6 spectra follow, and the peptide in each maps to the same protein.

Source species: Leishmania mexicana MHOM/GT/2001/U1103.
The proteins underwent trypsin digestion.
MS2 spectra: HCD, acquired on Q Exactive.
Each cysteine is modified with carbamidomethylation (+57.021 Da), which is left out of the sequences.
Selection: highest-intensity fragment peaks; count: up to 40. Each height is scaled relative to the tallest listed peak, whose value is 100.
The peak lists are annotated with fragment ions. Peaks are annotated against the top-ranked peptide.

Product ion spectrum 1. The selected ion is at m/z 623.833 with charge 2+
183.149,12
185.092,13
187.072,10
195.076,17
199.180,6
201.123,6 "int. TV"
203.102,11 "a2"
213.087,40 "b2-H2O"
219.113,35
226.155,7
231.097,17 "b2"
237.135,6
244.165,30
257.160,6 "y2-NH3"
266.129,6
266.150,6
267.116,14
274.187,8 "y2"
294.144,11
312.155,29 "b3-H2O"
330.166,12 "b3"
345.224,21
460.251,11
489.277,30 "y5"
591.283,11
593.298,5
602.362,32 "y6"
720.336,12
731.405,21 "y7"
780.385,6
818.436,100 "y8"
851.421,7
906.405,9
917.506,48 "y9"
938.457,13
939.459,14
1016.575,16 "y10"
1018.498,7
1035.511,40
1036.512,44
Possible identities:
- ETVVSELGASVR, firm
Likely interfering peptide: LPPSATEVFER (2+, m/z 623.33): 780.39 is y6, 851.42 is y7, 938.46 is y8, 1035.51 is y9

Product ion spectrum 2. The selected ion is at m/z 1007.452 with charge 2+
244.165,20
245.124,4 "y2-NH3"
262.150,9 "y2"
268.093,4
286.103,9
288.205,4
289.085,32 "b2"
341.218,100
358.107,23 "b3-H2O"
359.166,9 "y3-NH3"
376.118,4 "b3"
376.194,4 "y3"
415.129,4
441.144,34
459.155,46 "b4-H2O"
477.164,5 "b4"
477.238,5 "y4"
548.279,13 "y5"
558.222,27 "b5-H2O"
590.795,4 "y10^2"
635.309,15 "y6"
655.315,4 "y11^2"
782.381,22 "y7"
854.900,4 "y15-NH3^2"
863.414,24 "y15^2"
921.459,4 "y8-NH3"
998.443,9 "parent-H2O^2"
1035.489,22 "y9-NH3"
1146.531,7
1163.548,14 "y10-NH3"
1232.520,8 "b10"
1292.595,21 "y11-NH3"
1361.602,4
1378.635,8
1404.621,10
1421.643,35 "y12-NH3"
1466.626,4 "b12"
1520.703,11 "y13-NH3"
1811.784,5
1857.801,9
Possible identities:
- (+42.01)-MDSTVEEQNRFSATNSR, firm

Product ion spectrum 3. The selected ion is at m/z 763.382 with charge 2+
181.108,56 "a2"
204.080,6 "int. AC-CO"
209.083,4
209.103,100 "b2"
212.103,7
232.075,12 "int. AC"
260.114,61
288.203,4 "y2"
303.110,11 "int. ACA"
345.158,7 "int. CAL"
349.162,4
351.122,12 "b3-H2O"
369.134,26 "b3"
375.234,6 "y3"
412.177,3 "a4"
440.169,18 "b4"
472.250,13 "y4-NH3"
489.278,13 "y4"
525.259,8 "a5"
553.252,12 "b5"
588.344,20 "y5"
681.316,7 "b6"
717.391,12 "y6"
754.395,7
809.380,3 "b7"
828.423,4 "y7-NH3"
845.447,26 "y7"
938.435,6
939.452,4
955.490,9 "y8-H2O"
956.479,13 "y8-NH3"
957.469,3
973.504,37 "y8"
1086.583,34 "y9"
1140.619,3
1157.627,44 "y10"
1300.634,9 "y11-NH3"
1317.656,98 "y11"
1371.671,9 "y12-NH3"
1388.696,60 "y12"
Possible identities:
- HACALQQEVNSIR, firm

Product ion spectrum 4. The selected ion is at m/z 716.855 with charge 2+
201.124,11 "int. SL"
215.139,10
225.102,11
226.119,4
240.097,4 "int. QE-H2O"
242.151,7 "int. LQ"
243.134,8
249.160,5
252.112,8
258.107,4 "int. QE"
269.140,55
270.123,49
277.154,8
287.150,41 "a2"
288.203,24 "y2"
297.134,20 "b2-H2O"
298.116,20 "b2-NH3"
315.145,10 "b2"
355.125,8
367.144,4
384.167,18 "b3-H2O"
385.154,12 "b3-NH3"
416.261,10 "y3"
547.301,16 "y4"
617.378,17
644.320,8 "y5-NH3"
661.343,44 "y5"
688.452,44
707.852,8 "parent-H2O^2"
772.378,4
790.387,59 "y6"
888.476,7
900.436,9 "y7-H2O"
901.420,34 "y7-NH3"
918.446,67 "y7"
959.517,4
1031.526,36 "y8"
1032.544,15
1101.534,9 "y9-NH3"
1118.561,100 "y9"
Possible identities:
- QWSLQENMQLR, firm

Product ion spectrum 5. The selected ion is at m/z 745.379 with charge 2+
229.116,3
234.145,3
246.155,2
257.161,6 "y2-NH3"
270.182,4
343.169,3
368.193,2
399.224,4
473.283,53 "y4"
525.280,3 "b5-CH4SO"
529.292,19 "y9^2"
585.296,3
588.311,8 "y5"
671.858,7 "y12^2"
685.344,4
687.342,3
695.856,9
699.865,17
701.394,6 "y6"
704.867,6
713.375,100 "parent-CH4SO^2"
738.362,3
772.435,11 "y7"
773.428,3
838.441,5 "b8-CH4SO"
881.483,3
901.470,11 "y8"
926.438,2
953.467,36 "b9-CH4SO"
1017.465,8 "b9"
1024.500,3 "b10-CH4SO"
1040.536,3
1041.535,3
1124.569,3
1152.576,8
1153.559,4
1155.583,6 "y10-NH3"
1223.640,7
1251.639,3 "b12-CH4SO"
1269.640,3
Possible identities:
- M(+15.99)GIDREALDAQVR, firm

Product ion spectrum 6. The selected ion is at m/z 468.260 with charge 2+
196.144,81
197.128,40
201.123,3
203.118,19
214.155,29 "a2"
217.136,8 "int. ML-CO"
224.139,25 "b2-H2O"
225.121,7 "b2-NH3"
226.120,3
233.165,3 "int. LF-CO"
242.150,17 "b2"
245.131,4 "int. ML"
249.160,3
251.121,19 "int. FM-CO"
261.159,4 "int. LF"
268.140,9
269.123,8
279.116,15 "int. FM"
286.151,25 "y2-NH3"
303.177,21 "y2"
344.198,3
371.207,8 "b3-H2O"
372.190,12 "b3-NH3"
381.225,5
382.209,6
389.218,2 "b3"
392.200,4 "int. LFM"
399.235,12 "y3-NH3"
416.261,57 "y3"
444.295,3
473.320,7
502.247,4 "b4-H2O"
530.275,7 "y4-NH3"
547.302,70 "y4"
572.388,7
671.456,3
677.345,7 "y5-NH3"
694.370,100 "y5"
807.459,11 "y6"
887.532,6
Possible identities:
- QLFMLQR, firm

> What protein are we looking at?
Flagellar protofilament ribbon protein-like protein (LMXM_10_1190, E9ANC9).

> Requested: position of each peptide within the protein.
MDSTVEEQNRFSATNSR (1-17), QLFMLQR (42-48), MGIDREALDAQVR (60-72), HACALQQEVNSIR (98-110), ETVVSELGASVR (279-290), QWSLQENMQLR (329-339).

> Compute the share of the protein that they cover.
covered=73; length=397 residues; coverage=18%